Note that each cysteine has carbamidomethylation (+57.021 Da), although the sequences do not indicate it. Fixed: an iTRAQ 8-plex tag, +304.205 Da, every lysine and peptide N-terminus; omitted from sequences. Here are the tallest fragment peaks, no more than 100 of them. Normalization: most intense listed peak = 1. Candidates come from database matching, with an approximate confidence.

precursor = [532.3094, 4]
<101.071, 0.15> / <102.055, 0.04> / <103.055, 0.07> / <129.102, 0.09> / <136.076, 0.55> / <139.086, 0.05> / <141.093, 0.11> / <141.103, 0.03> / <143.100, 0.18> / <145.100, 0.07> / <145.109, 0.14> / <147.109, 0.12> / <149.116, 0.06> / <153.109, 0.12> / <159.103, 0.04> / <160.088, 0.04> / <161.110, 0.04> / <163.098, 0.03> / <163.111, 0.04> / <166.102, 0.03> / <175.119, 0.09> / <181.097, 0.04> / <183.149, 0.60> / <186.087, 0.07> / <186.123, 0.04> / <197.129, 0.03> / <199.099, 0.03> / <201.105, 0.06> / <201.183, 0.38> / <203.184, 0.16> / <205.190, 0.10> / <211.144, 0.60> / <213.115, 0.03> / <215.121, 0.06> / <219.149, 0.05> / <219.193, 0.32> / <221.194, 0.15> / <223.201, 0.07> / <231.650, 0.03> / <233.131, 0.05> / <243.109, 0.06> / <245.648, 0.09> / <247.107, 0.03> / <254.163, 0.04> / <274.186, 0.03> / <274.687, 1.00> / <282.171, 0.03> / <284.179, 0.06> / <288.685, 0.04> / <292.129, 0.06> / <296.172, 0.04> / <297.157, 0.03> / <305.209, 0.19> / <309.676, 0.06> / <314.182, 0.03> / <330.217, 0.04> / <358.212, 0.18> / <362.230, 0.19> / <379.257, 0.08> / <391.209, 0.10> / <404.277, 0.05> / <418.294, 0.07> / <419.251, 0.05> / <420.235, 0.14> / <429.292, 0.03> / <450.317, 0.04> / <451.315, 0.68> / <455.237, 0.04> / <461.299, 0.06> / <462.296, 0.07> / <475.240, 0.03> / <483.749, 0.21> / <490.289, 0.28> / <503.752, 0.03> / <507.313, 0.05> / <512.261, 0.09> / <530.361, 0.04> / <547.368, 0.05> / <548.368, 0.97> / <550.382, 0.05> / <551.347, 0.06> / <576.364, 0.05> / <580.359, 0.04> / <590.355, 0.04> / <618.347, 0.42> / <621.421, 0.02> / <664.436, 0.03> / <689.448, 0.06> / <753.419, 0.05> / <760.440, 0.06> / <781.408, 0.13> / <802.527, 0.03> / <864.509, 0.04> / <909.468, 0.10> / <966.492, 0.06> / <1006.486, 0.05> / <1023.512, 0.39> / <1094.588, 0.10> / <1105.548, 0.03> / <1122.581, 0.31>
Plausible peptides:
  GQQYQGGVPLFVPK (99%)
PTMs: only the fixed ones; Calculated monoisotopic mass: 2125.2145 Da; Error: -2.8 ppm; Explained intensity: 59%; Bond coverage: 10 of 13; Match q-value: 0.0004; From protein: Tic22-like protein (MAE_38380, B0JPT6); Organism: Microcystis aeruginosa; Neutral mass: 2125.208 Da; Order not shown by the fragments: P9-V12
Fragment assignments:
- 451.32: y1 +K
- 548.37: y2 +P
- 274.69: y2²⁺
- 362.23: b1 +G
- 490.29: b2 +Q
- 618.35: b3 +Q
- 781.41: b4 +Y
- 909.47: b5 +Q
- 966.49: b6 +G
- 1023.51: b7 +G
- 1122.58: b8 +V
- 530.36: y2-H2O
- 1006.49: b7-NH3
- 1105.55: b8-NH3
- 462.30: a2
- 590.36: a3
- 753.42: a4
- 1094.59: a8
- 183.15: int(PL-CO)
- 186.09: int(QG)
- 197.13: int(VP)
- 211.14: int(PL)
- 243.11: int(QGG)
- 292.13: int(QY)
- 358.21: int(PLF)
- 101.07: Q immonium
- 136.08: Y immonium
- 305.21: intact tag

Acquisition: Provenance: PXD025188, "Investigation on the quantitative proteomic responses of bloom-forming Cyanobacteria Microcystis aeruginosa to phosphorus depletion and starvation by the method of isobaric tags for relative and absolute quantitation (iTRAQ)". The sample derives from Microcystis aeruginosa. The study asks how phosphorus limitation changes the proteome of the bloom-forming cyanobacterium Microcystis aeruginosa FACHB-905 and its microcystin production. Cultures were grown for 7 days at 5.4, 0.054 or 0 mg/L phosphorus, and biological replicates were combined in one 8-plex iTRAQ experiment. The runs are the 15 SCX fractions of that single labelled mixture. Experimental condition: strain: FACHB-905; material: cells; medium: BG-11 with varied phosphorus; time: 7 days; mixed conditions: phosphorus 5.4 mg/L (2 replicates), 0.054 mg/L (3 replicates), 0 mg/L (3 replicates); fraction: SCX fraction 5. Proteolysis: trypsin. Acquisition: HCD on Q Exactive HF.